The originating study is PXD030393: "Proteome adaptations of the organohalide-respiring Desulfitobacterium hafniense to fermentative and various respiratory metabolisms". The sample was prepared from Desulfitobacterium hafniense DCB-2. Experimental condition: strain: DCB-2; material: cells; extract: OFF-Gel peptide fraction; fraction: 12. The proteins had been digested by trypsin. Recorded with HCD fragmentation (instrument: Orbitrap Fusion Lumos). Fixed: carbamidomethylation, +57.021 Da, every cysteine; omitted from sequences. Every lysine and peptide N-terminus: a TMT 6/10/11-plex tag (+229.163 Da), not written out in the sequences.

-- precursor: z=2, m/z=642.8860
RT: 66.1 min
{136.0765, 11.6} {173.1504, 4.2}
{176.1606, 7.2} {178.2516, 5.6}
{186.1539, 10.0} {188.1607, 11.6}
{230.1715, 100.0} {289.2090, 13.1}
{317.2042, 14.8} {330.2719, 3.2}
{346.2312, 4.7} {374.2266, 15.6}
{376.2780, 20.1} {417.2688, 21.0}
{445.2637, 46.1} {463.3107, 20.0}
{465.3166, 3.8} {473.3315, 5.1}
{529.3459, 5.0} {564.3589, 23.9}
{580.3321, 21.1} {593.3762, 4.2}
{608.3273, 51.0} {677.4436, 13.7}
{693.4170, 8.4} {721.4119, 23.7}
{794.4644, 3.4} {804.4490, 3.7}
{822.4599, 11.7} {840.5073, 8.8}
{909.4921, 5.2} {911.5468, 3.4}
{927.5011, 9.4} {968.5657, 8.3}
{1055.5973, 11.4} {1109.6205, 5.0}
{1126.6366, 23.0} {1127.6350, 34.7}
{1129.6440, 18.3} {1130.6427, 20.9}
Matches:
1. SGAYLTSK [0.99]
Mass error: +6.5 ppm
Matched intensity: 71%
Bond coverage: 7 of 7
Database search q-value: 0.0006
Protein: SirA family protein (Dhaf_4588, B8FWU1)
Protein positions: 132-139
Protein's organism: Desulfitobacterium hafniense
Cleavage: one end was not made by the enzyme
Order not shown by the fragments: none
Peak annotations: Y immonium 136.08 | tag ion 230.17 | a1 289.21 | b1 317.20 | a2 346.23 | b2 374.23 | y1 376.28 | a3 417.27 | b3 445.26 | y2 463.31 | y3 564.36 | a4 580.33 | b4 608.33 | y4 677.44 | a5 693.42 | b5 721.41 | a6 794.46 | b6-H2O 804.45 | b6 822.46 | y5 840.51 | b7 909.49 | y6 911.55 | y7 968.57